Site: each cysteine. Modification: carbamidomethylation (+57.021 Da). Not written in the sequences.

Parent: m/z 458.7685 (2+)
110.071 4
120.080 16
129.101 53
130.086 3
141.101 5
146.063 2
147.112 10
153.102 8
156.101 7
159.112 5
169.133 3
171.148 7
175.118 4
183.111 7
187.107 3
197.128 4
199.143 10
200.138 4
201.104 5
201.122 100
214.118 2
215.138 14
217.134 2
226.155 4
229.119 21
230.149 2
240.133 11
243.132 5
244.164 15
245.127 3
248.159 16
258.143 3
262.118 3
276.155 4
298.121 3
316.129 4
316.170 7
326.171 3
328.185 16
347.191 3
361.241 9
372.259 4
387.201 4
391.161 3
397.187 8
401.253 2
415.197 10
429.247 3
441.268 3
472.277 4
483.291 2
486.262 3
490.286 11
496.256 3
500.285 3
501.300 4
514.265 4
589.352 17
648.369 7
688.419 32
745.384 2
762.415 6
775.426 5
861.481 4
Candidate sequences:
  DIVVEITK (confidence 99%)
Formula: C41H73N9O14
Calculated monoisotopic mass: 915.5277 Da
Explained intensity: 60%
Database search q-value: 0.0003
Measured neutral mass: 915.522 Da
What each peak is: y1+ 147.112; y2+ 248.159; y3+ 361.241; y4+ 490.286; y5+ 589.352; y6+ 688.419; y7++ 401.253; b2+ 229.119; b3+ 328.185; y1-H2O+ 129.101; y1-NH3+ 130.086; y2-H2O+ 230.149; y4-H2O+ 472.277; a2+ 201.122; int VV-CO 171.148; int VV 199.143; int IT 215.138; int EI 243.132; int IVVE 441.268
Likely co-fragmented peptide: VPMSVVNFEKPK/3 at m/z 458.92, with b2+ 197.128; y2+ 244.164; y3+ 372.259; b4+ 415.197; y4+ 501.300; b5+ 514.265; y5+ 648.369; y6+ 762.415; y7+ 861.481

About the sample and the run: The enzyme used for digestion was trypsin. Peptides were fragmented with HCD and the spectra were recorded on Orbitrap Exploris 480.